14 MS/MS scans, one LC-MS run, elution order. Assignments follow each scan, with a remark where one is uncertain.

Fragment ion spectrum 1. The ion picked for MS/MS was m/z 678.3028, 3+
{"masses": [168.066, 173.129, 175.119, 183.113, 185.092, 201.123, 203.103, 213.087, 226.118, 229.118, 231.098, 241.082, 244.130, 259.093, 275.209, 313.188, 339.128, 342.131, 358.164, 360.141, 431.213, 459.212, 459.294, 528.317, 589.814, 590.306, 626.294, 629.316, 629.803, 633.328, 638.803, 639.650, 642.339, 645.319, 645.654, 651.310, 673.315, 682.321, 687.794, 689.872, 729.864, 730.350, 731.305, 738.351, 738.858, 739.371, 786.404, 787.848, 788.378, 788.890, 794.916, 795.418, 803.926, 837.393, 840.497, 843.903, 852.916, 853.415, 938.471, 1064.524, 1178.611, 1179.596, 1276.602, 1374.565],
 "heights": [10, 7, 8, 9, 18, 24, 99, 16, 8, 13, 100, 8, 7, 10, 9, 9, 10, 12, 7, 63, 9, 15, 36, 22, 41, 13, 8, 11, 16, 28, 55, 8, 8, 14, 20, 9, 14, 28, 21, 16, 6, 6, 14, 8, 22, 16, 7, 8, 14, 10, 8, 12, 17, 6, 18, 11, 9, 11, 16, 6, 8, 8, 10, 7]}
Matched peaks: y2+ +KK = 275.209 | y4+ +PS = 459.294 | y5+ +S(+79.97) = 626.294 | y8+ +PSK = 938.471 | y12+ = 1374.565 | y12++ = 687.794 | y13++ +S = 731.305 | y14++ +L = 787.848 | y15++ +V = 837.393 | b2+ +TE = 231.098 | b3+ +E = 360.141 | b4+ +V = 459.212 | y5-H3PO4+ = 528.317 | y8-H3PO4+ = 840.497 | y10-H3PO4+ = 1064.524 | y12-H3PO4+ = 1276.602 | y12-H3PO4++ = 638.803 | y13-H3PO4++ = 682.321 | y14-H3PO4++ = 738.858 | y16-H3PO4++ = 852.916 | b2-H2O+ = 213.087 | b3-H2O+ = 342.131 | a2+ = 203.103 | a4+ = 431.213 | internal-LS-CO = 173.129 | internal-LS-H2O = 183.113 | internal-SP = 185.092 | internal-LS = 201.123 | internal-EV = 229.118 | internal-EE-H2O = 241.082 | internal-EE = 259.093 | internal-PSK = 313.188 | internal-EEV = 358.164 | y16-H3PO4++ isotope = 853.415
Proposed peptide: TEEVLSPDGS(+79.97)PSKS(+79.97)PSKK
Estimated probability: 0.98

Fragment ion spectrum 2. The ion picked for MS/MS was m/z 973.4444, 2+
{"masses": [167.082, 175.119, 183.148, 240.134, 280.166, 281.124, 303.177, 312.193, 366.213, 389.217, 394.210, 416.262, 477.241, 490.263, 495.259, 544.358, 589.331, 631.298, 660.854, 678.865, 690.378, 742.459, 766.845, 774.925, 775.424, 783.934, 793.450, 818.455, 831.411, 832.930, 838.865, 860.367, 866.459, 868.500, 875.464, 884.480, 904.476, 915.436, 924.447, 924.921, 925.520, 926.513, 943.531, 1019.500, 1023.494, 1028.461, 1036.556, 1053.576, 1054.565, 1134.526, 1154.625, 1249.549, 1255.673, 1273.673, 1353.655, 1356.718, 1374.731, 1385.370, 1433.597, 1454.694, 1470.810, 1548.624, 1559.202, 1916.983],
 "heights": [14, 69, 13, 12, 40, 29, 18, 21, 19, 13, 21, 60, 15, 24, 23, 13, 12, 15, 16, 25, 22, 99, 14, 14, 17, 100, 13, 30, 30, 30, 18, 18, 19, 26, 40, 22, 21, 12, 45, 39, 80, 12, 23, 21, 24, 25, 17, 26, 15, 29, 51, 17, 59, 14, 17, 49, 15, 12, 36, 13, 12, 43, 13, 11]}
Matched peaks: y1+ +R = 175.119 | y2+ +Q = 303.177 | y3+ +L = 416.262 | y4+ +K = 544.358 | y6+ +PT = 742.459 | y9+ +GGS(+79.97) = 1023.494 | y12+ +TTQ = 1353.655 | y13+ +T = 1454.694 | y15++ +PL = 832.930 | y8-H3PO4+ = 868.500 | y9-H3PO4+ = 925.520 | y10-H3PO4+ = 1053.576 | y10-NH3+ = 1134.526 | y11-H3PO4+ = 1154.625 | y12-H3PO4+ = 1255.673 | y13-H3PO4+ = 1356.718 | y13-H3PO4++ = 678.865 | y15-H3PO4++ = 783.934 | b4-H3PO4+ = 281.124 | b5-H3PO4+ = 394.210 | b6-H3PO4+ = 495.259 | precursor-H3PO4++ = 924.447 | internal-PLT = 312.193
Proposed peptide: GGS(+79.97)PLTTTQGGS(+79.97)PTKLQR
Estimated probability: 0.99

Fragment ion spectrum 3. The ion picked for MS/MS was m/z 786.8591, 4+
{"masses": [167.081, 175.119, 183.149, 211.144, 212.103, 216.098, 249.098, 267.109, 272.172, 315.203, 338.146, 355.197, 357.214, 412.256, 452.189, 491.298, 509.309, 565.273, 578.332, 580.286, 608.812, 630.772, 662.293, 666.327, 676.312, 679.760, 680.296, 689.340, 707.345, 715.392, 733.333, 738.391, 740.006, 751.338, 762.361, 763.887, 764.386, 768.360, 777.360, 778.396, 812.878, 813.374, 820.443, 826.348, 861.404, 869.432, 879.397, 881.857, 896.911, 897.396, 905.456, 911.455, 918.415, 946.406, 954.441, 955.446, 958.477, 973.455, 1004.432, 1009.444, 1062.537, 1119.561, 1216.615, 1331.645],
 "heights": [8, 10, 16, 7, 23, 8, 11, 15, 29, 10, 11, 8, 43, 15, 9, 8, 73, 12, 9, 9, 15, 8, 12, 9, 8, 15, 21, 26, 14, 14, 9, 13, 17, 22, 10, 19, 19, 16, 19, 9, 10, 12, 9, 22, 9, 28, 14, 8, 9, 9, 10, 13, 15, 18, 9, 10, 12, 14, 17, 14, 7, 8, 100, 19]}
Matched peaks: y3+ +PAK = 315.203 | y4+ +P = 412.256 | y5+ +P = 509.309 | y6+ +S(+79.97) = 676.312 | y9+ +PGK = 958.477 | y15++ = 812.878 | y17++ +PN = 918.415 | b2+ +EH = 267.109 | b3+ +A = 338.146 | b4+ +N = 452.189 | b5+ +I = 565.273 | b6+ +D = 680.296 | b7+ +A = 751.338 | b8+ +Q = 879.397 | y6-H3PO4+ = 578.332 | y15-H3PO4++ = 763.887 | y17-H3PO4++ = 869.432 | b2-H2O+ = 249.098 | b6-H2O+ = 662.293 | b7-H2O+ = 733.333 | precursor-H3PO4++++ = 762.361 | y15-H3PO4++ isotope = 764.386 | y15++ isotope = 813.374
Proposed peptide: EHANIDAQSGSQAPNPSTTIS(+79.97)PGKS(+79.97)PPPAK
Estimated probability: 0.70
Not ruled out: EHANIDAQSGSQAPNPSTT(+79.97)ISPGKS(+79.97)PPPAK [0.10]; EHANIDAQSGSQAPNPS(+79.97)TTISPGKS(+79.97)PPPAK [0.05]; EHANIDAQSGSQAPNPST(+79.97)TISPGKS(+79.97)PPPAK [0.05]
The doubt is over which residue is modified.

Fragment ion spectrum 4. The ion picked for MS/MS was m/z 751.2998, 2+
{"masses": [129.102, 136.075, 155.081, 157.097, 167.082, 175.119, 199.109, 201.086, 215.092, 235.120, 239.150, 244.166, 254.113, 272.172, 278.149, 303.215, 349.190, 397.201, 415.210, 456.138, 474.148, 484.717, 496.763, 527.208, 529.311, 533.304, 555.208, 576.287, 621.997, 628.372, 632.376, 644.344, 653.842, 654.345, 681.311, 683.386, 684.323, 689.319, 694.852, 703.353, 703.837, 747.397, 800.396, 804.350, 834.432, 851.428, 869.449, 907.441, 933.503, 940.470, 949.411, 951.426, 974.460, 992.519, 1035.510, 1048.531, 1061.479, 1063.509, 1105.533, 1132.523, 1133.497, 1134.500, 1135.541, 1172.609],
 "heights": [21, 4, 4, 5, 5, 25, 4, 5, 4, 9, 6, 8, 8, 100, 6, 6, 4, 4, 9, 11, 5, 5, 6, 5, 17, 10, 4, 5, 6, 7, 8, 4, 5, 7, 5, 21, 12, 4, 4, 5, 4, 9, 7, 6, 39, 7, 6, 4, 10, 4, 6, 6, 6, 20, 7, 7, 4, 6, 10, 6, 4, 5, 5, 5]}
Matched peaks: nothing assigned
Proposed peptide: unknown

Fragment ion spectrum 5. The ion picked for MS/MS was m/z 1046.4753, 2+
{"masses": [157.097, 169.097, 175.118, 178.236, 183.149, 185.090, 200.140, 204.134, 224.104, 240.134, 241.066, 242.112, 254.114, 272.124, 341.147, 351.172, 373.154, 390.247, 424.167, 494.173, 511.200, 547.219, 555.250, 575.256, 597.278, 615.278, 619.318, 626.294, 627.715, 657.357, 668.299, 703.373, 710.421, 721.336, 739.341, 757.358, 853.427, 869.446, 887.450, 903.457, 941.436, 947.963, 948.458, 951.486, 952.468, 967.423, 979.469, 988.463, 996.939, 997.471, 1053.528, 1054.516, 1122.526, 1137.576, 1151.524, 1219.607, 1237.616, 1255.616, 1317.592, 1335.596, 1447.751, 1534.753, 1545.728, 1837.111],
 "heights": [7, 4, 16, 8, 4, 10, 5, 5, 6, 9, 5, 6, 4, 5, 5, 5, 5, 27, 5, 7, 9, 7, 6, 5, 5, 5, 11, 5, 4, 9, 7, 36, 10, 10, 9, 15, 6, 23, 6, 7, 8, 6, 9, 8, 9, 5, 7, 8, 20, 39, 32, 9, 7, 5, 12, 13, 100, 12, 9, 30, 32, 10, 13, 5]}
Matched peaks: y1+ +R = 175.118 | y3+ +SK = 390.247 | y6+ +PTD = 703.373 | y8+ +PS(+79.97) = 967.423 | y10+ +PS = 1151.524 | y12+ +PS = 1335.596 | y12++ = 668.299 | y14+ +PI = 1545.728 | b4+ = 373.154 | b6+ +SS = 547.219 | b8+ +PI = 757.358 | b10+ +PS = 941.436 | y8-H3PO4+ = 869.446 | y10-H3PO4+ = 1053.528 | y12-H3PO4+ = 1237.616 | y12-H2O+ = 1317.592 | y12-H3PO4++ = 619.318 | y14-H3PO4+ = 1447.751 | y18-H3PO4++ = 903.457 | b8-H2O+ = 739.341 | precursor-H3PO4++ = 997.471 | internal-PS-CO = 157.097 | internal-PS = 185.090 | internal-GPS-H2O = 224.104 | internal-GPS = 242.112 | internal-PSS-H2O = 254.114 | internal-PSS = 272.124
Proposed peptide: MGPSSSPIPSPSPS(+79.97)PTDSKR
Estimated probability: 0.85

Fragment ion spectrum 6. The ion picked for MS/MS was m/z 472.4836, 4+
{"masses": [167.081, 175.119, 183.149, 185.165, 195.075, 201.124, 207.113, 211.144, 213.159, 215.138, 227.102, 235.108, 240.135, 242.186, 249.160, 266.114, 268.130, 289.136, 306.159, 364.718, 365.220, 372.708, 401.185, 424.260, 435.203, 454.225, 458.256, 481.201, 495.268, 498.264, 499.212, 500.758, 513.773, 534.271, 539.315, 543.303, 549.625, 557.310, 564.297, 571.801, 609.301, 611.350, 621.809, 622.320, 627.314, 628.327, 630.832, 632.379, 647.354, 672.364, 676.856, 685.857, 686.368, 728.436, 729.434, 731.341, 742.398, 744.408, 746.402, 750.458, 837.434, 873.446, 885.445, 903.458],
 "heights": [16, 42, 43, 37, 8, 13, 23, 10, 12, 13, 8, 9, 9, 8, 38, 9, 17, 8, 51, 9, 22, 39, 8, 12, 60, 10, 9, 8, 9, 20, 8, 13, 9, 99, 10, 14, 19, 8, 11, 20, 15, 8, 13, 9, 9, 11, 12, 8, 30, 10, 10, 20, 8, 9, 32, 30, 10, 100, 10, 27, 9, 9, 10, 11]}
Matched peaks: y1+ +R = 175.119 | y2+ +M = 306.159 | y3+ +E = 435.203 | y4+ +V = 534.271 | y5+ +I = 647.354 | y6+ +P = 744.408 | y6++ = 372.708 | y7+ +E = 873.446 | y2-NH3+ = 289.136 | y10-H3PO4++ = 564.297 | y11-H3PO4++ = 621.809 | y12-H3PO4++ = 685.857 | b11-H3PO4++ = 571.801 | b14-H3PO4++ = 742.398 | internal-PI-CO = 183.149 | internal-IV-CO = 185.165 | internal-AY-CO = 207.113 | internal-PI = 211.144 | internal-IV = 213.159 | internal-EP = 227.102 | internal-AY = 235.108 | internal-LK = 242.186
Proposed peptide: AAYLKDGS(+79.97)KEPIVEMR
Estimated probability: 0.99

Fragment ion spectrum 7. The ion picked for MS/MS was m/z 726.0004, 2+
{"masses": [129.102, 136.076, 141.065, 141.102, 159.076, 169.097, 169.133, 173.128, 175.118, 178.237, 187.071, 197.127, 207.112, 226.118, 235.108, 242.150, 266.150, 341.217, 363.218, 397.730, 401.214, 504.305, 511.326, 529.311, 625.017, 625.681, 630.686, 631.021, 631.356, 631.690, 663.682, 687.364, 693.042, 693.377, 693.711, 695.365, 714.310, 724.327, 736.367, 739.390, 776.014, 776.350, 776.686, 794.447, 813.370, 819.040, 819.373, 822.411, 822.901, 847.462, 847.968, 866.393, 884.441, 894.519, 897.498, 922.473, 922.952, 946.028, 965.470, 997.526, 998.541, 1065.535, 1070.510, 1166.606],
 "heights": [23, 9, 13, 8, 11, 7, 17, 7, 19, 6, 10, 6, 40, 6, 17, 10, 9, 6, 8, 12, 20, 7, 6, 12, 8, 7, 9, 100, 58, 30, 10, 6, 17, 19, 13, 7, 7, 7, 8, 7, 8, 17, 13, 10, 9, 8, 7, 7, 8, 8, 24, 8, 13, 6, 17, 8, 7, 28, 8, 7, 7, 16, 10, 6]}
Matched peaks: nothing assigned
Proposed peptide: no peptide assigned

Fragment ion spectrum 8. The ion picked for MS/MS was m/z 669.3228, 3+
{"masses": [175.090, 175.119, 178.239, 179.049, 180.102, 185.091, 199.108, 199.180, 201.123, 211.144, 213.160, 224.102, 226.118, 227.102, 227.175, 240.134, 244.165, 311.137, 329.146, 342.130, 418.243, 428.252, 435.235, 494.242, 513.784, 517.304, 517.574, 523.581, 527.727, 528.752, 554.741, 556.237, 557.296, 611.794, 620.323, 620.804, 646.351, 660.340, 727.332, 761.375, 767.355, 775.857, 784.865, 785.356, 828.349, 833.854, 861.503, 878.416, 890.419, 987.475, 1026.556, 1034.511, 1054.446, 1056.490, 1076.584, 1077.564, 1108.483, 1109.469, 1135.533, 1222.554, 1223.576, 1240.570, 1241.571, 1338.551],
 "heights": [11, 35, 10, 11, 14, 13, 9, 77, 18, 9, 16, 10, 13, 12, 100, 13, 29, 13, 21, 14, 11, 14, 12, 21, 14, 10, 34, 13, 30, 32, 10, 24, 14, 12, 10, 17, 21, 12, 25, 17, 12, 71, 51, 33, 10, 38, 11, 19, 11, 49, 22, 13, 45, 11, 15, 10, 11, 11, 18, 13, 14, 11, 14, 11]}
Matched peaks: y1+ +R = 175.119 | y3+ +KD = 418.243 | y4+ +V = 517.304 | y5+ +E = 646.351 | y6+ +D = 761.375 | y7+ +E = 890.419 | y8+ +P = 987.475 | y8++ = 494.242 | y11+ +PSS(+79.97) = 1338.551 | y15++ = 833.854 | y15+++ = 556.237 | b2+ +LL = 227.175 | y9-H3PO4+ = 1056.490 | y9-H3PO4++ = 528.752 | y11-H3PO4+ = 1240.570 | y11-H3PO4++ = 620.804 | y15-H3PO4++ = 784.865 | a2+ = 199.180 | internal-PGSS = 329.146 | internal-PED = 342.130 | y11-H3PO4+ isotope = 1241.571
Proposed peptide: LLLPGSSPSS(+79.97)PEDEVKDR
Estimated probability: 0.98

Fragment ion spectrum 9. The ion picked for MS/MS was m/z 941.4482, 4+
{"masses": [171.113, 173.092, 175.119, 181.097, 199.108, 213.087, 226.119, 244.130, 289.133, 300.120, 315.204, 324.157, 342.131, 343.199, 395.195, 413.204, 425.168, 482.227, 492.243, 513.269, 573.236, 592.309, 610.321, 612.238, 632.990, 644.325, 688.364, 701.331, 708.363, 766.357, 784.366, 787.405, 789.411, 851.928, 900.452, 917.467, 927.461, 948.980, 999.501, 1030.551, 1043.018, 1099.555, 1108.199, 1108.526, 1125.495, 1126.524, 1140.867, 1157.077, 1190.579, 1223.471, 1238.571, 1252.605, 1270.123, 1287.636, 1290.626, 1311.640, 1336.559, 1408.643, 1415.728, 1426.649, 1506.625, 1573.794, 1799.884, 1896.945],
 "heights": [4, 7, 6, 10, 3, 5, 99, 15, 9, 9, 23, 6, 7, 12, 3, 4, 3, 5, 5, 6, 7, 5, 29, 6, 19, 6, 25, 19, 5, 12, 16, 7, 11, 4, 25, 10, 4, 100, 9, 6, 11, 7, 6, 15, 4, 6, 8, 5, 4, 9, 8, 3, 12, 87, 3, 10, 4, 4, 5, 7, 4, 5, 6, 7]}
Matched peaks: y1+ +R = 175.119 | y4+ +TSE = 492.243 | y6+ +PV = 688.364 | y7+ +T = 789.411 | y8+ +Q = 917.467 | y9+ +L = 1030.551 | y10+ +C(+57.02) = 1190.579 | y11+ +P = 1287.636 | y11++ = 644.325 | y12+ +K = 1415.728 | y12++ = 708.363 | y14+ +GT = 1573.794 | y14++ = 787.405 | y15++ +E = 851.928 | y16+ +P = 1799.884 | y16++ = 900.452 | y17+ +P = 1896.945 | y17++ = 948.980 | y17+++ = 632.990 | y18++ +T = 999.501 | y19++ +S = 1043.018 | y20++ +I = 1099.555 | y21++ +D = 1157.077 | y23++ +PE = 1270.123 | y30+++ = 1140.867 | b2+ +AT = 173.092 | b3+ +A = 244.130 | b4+ +V = 343.199 | b23++ = 1238.571 | y24-H3PO4++ = 1311.640 | b3-H2O+ = 226.119 | a4+ = 315.204 | internal-AV = 171.113 | internal-TP-H2O = 181.097 | internal-TP = 199.108 | internal-PD = 213.087 | internal-C(+57.02)K = 289.133 | internal-PDS = 300.120 | internal-PPE = 324.157 | internal-PED = 342.131 | internal-PDSL = 413.204 | internal-PPEGT = 482.227 | internal-PEGTK = 513.269 | internal-PDSLC(+57.02) = 573.236 | internal-PPEGTK = 610.321 | internal-PDSLC(+57.02)K = 701.331
Proposed peptide: ATAVPDSLC(+57.02)KT(+79.97)PEDISTPPEGTKPC(+57.02)LQTPVTSER
Estimated probability: 0.90
Not ruled out: ATAVPDS(+79.97)LC(+57.02)KTPEDISTPPEGTKPC(+57.02)LQTPVTSER [0.10]
The doubt is over which residue is modified.

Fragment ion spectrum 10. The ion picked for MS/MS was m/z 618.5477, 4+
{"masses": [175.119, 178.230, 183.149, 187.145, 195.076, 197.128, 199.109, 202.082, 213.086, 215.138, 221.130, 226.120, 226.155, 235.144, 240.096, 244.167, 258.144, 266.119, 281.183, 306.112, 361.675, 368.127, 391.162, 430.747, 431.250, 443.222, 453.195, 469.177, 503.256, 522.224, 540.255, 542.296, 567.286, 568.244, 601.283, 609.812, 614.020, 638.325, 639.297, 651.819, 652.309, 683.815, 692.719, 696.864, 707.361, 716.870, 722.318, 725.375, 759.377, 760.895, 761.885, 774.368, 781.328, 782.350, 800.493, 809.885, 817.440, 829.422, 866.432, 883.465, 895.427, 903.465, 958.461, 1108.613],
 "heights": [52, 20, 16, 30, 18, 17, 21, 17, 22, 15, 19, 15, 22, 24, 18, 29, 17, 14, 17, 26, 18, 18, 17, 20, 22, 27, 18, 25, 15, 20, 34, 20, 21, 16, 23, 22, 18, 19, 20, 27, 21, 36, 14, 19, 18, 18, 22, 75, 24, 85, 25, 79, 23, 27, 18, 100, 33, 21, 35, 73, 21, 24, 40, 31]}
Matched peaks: y1+ +R = 175.119 | y3+ +HM = 443.222 | y7+ = 883.465 | y9+ +PK = 1108.613 | y13++ = 774.368 | y14++ +A = 809.885 | y14+++ = 540.255 | y15++ +L = 866.432 | b3+ +TGM(+15.99) = 306.112 | b4+ +Y = 469.177 | b5+ +V = 568.244 | y12-H3PO4++ = 696.864 | y13-H3PO4++ = 725.375 | y14-H3PO4++ = 760.895 | y15-H3PO4++ = 817.440 | b7-H2O+ = 722.318 | internal-TL-CO = 187.145 | internal-TL-H2O = 197.128 | internal-TL = 215.138 | internal-PK = 226.155 | internal-GM(+15.99)Y = 368.127
Proposed peptide: TGM(+15.99)YVATLAGSQS(+79.97)PKPLMVHMR
Estimated probability: 0.85
Not ruled out: TGM(+15.99)YVATLAGS(+79.97)QSPKPLMVHMR [0.10]
The doubt is over which residue is modified.

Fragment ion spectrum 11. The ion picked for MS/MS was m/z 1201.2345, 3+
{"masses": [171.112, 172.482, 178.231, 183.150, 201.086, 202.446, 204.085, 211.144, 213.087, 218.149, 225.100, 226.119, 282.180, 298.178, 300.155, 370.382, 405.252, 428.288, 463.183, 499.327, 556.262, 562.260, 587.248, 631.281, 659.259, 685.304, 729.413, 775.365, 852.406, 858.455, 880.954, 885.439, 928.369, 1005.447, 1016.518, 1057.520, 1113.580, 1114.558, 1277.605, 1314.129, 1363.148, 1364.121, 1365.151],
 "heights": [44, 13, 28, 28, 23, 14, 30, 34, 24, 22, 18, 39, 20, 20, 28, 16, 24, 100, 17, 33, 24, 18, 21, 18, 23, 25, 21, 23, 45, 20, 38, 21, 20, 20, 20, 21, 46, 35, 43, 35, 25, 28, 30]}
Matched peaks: nothing assigned
Proposed peptide: no confident match

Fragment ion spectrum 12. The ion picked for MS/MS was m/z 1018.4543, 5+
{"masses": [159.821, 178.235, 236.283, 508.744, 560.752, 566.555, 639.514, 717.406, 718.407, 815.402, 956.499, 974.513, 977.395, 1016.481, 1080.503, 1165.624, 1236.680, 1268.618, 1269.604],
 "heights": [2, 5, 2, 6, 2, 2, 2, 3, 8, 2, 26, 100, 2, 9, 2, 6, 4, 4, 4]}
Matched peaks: nothing assigned
Proposed peptide: not identified

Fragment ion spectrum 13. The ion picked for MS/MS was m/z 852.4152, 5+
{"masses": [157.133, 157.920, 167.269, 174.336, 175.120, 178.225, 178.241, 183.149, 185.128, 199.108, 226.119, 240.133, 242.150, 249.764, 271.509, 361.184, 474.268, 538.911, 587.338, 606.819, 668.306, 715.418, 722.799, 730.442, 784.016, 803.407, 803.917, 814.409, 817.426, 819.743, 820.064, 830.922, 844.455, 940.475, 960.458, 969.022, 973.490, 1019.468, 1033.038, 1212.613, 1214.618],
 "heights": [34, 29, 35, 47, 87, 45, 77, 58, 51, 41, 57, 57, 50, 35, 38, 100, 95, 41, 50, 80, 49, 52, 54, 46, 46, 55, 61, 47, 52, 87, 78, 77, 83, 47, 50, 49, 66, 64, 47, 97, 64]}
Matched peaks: y1+ +R = 175.120 | y3+ +GE = 361.184 | y4+ +L = 474.268 | y6+ +QL = 715.418 | y7+ +E = 844.455 | y8+ +E = 973.490 | y11+ +PAA = 1212.613 | y11++ = 606.819 | b2+ +IA = 185.128 | a2+ = 157.133 | internal-PAA = 240.133
Proposed peptide: IALALNKVDGPDVALKDSDQVAQSDGEES(+79.97)PAAEEQLLGER
Estimated probability: 0.30
Not ruled out: IALALNKVDGPDVALKDS(+79.97)DQVAQSDGEESPAAEEQLLGER [0.20]; IALALNKVDGPDVALKDSDQVAQS(+79.97)DGEESPAAEEQLLGER [0.10]
The doubt is over which residue is modified.

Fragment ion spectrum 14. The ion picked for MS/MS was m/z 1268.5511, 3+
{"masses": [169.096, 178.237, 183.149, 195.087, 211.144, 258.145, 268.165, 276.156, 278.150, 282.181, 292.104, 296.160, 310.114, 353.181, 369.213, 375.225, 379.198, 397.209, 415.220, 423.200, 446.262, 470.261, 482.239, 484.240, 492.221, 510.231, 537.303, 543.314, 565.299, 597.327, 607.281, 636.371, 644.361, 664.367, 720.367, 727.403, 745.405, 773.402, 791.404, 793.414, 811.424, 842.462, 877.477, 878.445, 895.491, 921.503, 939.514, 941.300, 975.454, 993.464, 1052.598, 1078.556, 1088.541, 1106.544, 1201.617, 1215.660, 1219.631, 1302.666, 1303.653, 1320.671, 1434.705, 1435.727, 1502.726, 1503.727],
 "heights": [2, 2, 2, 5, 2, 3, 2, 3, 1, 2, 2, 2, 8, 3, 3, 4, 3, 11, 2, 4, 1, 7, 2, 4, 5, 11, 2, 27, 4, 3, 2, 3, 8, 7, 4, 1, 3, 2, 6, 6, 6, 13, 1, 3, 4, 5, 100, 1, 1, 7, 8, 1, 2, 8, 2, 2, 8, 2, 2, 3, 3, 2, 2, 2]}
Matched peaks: y2+ +EK = 276.156 | y3+ +V = 375.225 | y4+ +A = 446.262 | y5+ +P = 543.314 | y6+ +T = 644.361 | y7+ +T = 745.405 | y8+ +P = 842.462 | y9+ +P = 939.514 | y9++ = 470.261 | y10+ +L = 1052.598 | y11+ +Y = 1215.660 | y14+ +GDD = 1502.726 | b2+ +GH = 195.087 | b3+ +D = 310.114 | b4+ +L = 423.200 | b5+ +S = 510.231 | b6+ +P = 607.281 | b7+ +L = 720.367 | b8+ +A = 791.404 | b9+ +S = 878.445 | b10+ +D = 993.464 | b11+ +I = 1106.544 | b12+ +L = 1219.631 | b13+ +T = 1320.671 | y2-H2O+ = 258.145 | y7-H2O+ = 727.403 | y9-H2O+ = 921.503 | b3-H2O+ = 292.104 | b5-H2O+ = 492.221 | b8-H2O+ = 773.402 | b10-H2O+ = 975.454 | b11-H2O+ = 1088.541 | b12-H2O+ = 1201.617 | b13-H2O+ = 1302.666 | a5+ = 482.239 | a11+ = 1078.556 | internal-PA = 169.096 | internal-PL-CO = 183.149 | internal-PL = 211.144 | internal-PAV = 268.165 | internal-PPT-H2O = 278.150 | internal-PLA = 282.181 | internal-PPT = 296.160 | internal-SPLA = 369.213 | internal-PPTT = 397.209 | internal-PLASD = 484.240 | internal-PPTTPA = 565.299 | internal-PLASDI = 597.327 | y14+ isotope = 1503.727
Proposed peptide: GHDLSPLASDILTNTS(+79.97)GS(+79.97)MDEGDDYLPPTTPAVEK
Estimated probability: 0.45
Not ruled out: GHDLSPLASDILTNT(+79.97)SGS(+79.97)MDEGDDYLPPTTPAVEK [0.25]; GHDLSPLASDILTNT(+79.97)S(+79.97)GSMDEGDDYLPPTTPAVEK [0.25]
The doubt is over which residue is modified.

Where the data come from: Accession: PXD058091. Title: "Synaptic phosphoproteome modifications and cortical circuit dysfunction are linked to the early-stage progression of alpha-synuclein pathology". The sample material stems from Mus musculus. For digestion, trypsin was used. Acquired on Orbitrap Fusion Lumos with HCD.